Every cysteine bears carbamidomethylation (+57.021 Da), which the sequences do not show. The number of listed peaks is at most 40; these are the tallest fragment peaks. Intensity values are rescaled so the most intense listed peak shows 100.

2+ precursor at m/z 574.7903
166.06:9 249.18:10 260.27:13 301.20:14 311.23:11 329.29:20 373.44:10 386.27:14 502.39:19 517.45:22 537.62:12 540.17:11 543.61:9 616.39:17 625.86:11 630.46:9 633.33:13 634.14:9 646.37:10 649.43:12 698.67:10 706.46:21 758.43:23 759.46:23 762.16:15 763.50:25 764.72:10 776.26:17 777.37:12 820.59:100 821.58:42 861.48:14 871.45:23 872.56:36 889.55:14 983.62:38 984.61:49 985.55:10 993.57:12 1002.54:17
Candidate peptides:
* [+27.9949]-HYGFNEILK, probability 90%
Modifications: formylation on the N-terminus | Monoisotopic mass: 1147.5662 Da | Precursor mass error: -0.1 ppm | Matched intensity: 64% | Species: Homo sapiens | Stretches of unproven order: none
Peaks accounted for:
| m/z | ion |
|---|---|
| 166.06 | b1 |
| 260.27 | y2 |
| 301.20 | a2 |
| 311.23 | b2-H2O |
| 329.29 | b2 |
| 373.44 | y3 |
| 386.27 | b3 |
| 502.39 | y4 |
| 616.39 | y5 |
| 758.43 | b6-H2O |
| 763.50 | y6 |
| 776.26 | b6 |
| 820.59 | y7 |
| 821.58 | y7 M+1 |
| 861.48 | a7 |
| 871.45 | b7-H2O |
| 889.55 | b7 |
| 983.62 | y8 |
| 984.61 | b8-H2O |
| 1002.54 | b8 |

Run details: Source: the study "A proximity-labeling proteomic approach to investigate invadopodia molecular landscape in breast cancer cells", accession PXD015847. The sample originates from Homo sapiens. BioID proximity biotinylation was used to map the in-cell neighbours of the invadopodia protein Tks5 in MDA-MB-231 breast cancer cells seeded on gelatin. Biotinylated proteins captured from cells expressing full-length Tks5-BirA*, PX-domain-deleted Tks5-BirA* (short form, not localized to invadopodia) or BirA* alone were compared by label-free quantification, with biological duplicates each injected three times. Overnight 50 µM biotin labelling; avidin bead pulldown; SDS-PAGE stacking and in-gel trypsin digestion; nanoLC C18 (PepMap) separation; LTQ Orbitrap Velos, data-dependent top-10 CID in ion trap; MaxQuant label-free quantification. Conditions of this sample: strain: MDA-MB-231; material: cells; extract: avidin pulldown of biotinylated proteins. Protein digestion was performed with trypsin. Data were collected on LTQ Orbitrap Velos. Fragment tolerance: 0.5 m/z.